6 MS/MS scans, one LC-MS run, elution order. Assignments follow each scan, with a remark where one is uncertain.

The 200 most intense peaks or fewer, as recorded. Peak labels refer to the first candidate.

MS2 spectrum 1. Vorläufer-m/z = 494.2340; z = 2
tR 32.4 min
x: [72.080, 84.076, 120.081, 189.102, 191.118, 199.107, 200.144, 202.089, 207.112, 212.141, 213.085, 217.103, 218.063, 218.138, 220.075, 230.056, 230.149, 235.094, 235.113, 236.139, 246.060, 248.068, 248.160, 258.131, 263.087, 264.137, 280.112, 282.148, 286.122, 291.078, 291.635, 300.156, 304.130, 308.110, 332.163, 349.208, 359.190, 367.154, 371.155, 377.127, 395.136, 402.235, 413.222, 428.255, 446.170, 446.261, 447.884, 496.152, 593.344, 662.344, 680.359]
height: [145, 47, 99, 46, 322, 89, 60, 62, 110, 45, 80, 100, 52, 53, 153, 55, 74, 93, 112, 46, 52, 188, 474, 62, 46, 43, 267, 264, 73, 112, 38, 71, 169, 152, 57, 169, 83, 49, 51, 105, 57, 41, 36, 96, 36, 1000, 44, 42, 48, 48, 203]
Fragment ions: 120.081 immonium F | 199.107 int. PT | 220.075 int. C(+57.02)S-28 | 230.149 y2-18 | 248.068 int. C(+57.02)S | 248.160 y2 | 280.112 a2 | 300.156 int. PTT | 308.110 b2 | 332.163 int. SFP | 349.208 y3 | 377.127 b3-18 | 395.136 b3 | 428.255 y4-18 | 446.261 y4 | 662.344 y6-18 | 680.359 y6
Proposed peptide: FC(+57.02)SFPTTK (strong)
Elemental formula: C45H66N10O13S; Order taken from the database: F1-C2, T7-K8

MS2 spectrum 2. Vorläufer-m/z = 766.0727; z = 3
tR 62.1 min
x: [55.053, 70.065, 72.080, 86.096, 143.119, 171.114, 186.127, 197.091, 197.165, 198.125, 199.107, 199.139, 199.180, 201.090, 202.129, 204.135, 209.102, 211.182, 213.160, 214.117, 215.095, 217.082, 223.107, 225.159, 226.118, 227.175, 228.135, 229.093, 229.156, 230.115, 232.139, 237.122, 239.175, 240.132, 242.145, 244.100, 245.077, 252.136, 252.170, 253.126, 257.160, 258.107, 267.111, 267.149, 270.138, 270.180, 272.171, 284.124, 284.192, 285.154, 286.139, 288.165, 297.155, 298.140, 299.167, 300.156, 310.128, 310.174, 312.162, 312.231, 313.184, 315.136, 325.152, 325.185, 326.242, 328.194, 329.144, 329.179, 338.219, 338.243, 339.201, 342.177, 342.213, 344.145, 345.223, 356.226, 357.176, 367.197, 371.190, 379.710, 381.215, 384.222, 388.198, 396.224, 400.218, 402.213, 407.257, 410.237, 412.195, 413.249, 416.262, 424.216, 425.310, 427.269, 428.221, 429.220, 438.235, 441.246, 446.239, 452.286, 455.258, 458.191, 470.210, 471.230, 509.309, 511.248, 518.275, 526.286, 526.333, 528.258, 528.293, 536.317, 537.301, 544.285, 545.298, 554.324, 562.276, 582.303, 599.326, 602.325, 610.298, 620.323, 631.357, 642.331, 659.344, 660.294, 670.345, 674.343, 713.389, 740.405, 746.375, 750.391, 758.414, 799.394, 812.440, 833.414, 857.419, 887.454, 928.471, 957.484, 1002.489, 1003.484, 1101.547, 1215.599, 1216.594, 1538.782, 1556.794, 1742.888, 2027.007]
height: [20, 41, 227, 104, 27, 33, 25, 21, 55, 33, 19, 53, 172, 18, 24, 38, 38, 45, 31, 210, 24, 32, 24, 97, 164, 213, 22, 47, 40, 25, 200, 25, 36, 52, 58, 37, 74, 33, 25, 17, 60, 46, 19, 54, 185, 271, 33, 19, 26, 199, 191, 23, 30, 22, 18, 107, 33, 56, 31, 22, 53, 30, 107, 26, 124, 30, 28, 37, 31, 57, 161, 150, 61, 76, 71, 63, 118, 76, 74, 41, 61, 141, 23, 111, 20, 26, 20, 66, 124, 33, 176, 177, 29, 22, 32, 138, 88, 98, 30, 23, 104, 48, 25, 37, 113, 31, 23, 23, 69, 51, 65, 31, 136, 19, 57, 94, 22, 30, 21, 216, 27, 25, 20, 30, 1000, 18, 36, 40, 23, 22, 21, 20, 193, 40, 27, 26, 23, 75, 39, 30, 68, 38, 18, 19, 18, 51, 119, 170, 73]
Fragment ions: 72.080 immonium V | 86.096 immonium L/I | 143.119 a2 | 171.114 b2 | 213.160 int. LV | 214.117 int. VN | 217.082 int. DE-28 | 232.139 y2 | 245.077 int. DE | 252.170 b3-18 | 258.107 int. GEA | 270.180 b3 | 285.154 int. NGL | 286.139 int. EVG | 313.184 int. VNV | 328.194 y3-17 | 329.144 int. NVD | 342.213 int. GK(+57.02)V | 344.145 int. VDE | 345.223 y3 | 356.226 a4 | 367.197 b4-17 | 371.190 y8-17^2 | 379.710 y8^2 | 384.222 b4 | 413.249 a5 | 416.262 y4 | 424.216 b5-17 | 429.220 int. WGK(+57.02) | 441.246 b5 | 471.230 int. NGLW | 526.333 a6 | 528.293 int. WGK(+57.02)V | 536.317 b6-18 | 537.301 b6-17 | 545.298 y5 | 554.324 b6 | 602.325 y6 | 642.331 y7-17 | 659.344 y7 | 740.405 b7 | 750.391 y14^2 | 758.414 y8 | 887.454 y9 | 928.471 y17^2 | 1002.489 y10 | 1003.484 y10 13C | 1101.547 y11 | 1215.599 y12 | 1216.594 y12 13C | 1538.782 b14 | 1556.794 y15 | 1742.888 y16 | 2027.007 y19
Proposed peptide: GLVNGLWGK(+57.02)VNVDEVGGEALGR (moderate)

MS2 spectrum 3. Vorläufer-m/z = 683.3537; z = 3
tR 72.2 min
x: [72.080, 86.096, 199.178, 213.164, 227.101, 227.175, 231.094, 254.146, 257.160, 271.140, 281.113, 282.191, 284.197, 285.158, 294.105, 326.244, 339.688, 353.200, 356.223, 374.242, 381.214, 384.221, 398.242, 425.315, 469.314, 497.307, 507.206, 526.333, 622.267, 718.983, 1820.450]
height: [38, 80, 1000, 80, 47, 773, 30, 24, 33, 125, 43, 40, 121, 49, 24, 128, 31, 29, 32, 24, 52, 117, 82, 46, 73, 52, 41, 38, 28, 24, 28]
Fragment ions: 72.080 immonium V | 86.096 immonium L/I | 199.178 a2 | 227.175 b2 | 271.140 int. GNV | 281.113 y2 | 284.197 b3 | 285.158 int. LGN | 381.214 b4-17 | 398.242 b4 | 469.314 a5 | 497.307 b5 | 622.267 y5
Proposed peptide: LLGNVLVC(+57.02)VLAHHFGHDF (strong)
Elemental formula: C95H142N26O23S; Order taken from the database: L6-H13, F14-H16, D17-F18

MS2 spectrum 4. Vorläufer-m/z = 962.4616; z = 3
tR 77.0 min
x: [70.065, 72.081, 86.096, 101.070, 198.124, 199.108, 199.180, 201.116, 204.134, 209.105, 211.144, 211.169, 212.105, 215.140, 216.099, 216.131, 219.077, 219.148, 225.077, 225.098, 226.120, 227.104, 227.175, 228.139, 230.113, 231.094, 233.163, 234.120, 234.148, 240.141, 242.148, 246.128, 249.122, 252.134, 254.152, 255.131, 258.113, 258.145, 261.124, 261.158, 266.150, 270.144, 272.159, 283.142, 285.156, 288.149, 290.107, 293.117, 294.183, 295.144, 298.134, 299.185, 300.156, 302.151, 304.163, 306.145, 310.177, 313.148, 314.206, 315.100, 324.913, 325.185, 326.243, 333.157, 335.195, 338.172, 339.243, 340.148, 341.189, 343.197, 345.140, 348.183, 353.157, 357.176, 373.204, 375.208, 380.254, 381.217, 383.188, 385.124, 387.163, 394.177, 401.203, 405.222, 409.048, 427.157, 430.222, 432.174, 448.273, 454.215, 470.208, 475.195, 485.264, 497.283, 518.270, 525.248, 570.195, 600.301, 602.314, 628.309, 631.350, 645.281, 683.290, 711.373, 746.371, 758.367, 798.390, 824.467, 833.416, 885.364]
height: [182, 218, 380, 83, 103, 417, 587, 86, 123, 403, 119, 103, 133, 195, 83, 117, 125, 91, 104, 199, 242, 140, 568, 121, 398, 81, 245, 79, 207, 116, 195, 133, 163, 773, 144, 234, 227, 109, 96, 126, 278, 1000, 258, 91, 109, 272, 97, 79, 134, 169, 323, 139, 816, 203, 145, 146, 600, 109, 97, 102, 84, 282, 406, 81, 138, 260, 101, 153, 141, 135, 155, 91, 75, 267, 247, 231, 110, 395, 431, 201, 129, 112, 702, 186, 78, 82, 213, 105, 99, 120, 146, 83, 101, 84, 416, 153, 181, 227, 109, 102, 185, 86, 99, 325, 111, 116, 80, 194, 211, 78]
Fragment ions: 70.065 immonium P | 72.081 immonium V | 86.096 immonium L/I | 101.070 immonium Q | 242.148 int. AVA | 252.134 int. PTA-18 | 270.144 int. PTA | 272.159 a3 | 300.156 b3 | 310.177 y2 | 325.185 int. LTQ-18 | 343.197 int. LTQ | 381.217 y3 | 383.188 b4-18 | 401.203 b4 | 518.270 y4 | 600.301 b6 | 631.350 y5 | 746.371 y6 | 833.416 y7
Proposed peptide: DALTQAVAHMDDLPTAMSALSDLHAYK (strong)
Elemental formula: C124H197N33O42S2; Order taken from the database: D1-L3, Q5-A6, V7-L20, Y26-K27

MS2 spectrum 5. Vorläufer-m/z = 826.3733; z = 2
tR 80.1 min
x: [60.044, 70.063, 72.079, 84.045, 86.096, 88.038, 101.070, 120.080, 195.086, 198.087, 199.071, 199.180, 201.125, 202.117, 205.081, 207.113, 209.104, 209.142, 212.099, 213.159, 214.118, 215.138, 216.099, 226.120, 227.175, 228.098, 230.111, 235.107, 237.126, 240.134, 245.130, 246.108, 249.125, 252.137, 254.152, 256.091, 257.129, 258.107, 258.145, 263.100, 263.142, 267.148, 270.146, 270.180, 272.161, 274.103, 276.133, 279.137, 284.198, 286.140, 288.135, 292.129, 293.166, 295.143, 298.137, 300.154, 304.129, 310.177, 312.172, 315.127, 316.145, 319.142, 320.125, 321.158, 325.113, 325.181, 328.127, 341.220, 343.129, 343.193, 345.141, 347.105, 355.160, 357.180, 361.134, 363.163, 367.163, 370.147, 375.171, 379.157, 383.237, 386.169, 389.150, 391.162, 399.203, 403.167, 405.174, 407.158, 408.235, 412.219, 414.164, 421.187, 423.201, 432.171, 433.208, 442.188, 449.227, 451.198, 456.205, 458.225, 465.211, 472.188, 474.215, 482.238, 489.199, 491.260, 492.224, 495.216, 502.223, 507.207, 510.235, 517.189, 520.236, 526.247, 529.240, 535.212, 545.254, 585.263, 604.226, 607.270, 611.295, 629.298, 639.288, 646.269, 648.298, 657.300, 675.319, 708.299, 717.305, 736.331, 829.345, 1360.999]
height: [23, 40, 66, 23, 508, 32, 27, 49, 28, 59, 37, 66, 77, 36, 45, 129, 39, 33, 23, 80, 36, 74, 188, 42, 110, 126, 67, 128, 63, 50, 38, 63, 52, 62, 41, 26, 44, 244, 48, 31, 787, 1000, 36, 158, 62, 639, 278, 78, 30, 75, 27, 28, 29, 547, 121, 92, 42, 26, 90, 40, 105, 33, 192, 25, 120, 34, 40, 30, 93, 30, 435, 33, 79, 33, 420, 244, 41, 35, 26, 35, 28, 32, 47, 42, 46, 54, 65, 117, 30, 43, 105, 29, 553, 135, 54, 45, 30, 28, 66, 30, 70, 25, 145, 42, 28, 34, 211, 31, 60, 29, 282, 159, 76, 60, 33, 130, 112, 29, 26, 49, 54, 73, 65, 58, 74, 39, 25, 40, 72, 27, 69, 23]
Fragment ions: 60.044 immonium S | 84.045 immonium Q-17 | 86.096 immonium L/I | 88.038 immonium D | 101.070 immonium Q | 120.080 immonium F | 215.138 y2-64 | 228.098 int. SSA-18 | 246.108 int. SSA | 256.091 int. SAD-18 | 258.107 int. ADA | 267.148 a2 | 274.103 int. SAD | 279.137 y2 | 286.140 int. GDL | 292.129 int. SFG | 295.143 b2 | 300.154 int. DAI | 320.125 int. FGD | 345.141 int. SADA | 361.134 int. SSAD | 363.163 int. FQS | 423.201 b3 | 433.208 int. FGDL | 465.211 y4 | 482.238 a4 | 492.224 b4-18 | 510.235 b4 | 639.288 b5-18 | 657.300 b5 | 829.345 b7
Proposed peptide: FFQSFGDLSSADAIM(+15.99) (strong)
Elemental formula: C74H106N16O25S; Protein's organism: Felis catus; Order taken from the database: G6-D7, L8-A11, D12-A13, I14-M15

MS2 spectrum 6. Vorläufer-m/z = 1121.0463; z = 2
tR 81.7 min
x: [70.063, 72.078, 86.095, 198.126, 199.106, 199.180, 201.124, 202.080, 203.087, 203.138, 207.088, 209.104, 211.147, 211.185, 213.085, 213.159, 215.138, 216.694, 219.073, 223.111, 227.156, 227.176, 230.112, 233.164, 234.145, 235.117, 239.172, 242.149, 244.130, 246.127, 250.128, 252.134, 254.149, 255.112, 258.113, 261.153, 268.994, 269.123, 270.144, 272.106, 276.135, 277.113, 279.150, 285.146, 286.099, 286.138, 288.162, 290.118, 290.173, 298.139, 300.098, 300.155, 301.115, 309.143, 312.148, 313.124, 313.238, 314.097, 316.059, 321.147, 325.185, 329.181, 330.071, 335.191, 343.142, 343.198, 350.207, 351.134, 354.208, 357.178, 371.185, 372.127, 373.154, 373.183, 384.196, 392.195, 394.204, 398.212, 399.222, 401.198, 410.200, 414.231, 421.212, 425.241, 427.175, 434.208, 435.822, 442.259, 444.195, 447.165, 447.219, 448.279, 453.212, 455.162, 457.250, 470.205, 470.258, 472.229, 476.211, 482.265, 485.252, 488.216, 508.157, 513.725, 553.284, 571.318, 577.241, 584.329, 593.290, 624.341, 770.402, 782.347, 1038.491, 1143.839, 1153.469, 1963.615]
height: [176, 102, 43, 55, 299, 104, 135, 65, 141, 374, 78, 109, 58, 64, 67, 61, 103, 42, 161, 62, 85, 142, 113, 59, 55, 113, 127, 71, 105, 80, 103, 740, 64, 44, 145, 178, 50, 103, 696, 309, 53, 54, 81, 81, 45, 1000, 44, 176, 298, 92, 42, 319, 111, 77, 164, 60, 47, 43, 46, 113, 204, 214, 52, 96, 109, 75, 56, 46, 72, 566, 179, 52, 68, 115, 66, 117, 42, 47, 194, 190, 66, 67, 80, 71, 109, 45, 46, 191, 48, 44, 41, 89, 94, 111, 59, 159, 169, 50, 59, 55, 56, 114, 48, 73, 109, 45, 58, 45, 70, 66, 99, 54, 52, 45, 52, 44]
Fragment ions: 70.063 immonium P | 72.078 immonium V | 86.095 immonium L/I | 203.138 y2 | 242.149 int. AVA | 252.134 int. PTA-18 | 270.144 int. PTA | 272.106 int. AMS-18 | 286.138 b3 | 290.118 int. AMS | 290.173 y3 | 300.155 int. DAL | 325.185 int. LTQ-18 | 329.181 a4 | 343.198 int. LTQ | 357.178 b4 | 414.231 int. ALTQ | 421.212 y4 | 470.258 b5 | 488.216 int. PTAMS | 571.318 b6 | 593.290 y6 | 770.402 b8
Proposed peptide: VADALTQAVAHMDDLPTAMSAL (moderate)

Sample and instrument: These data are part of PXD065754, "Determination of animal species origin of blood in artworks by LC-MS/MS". The study identifies species-specific tryptic peptides of blood proteins from seven animal species (cat, cow, dog, goose, hen, human, pig) to determine the animal origin of blood used in artworks. Reference blood samples, model blood coatings and samples from lacquer artworks were digested and analysed by LC-MS/MS. Reference samples were each measured three times. Sample details: extract: tryptic peptide digest. The protease here was trypsin. Instrument for these spectra: timsTOF HT.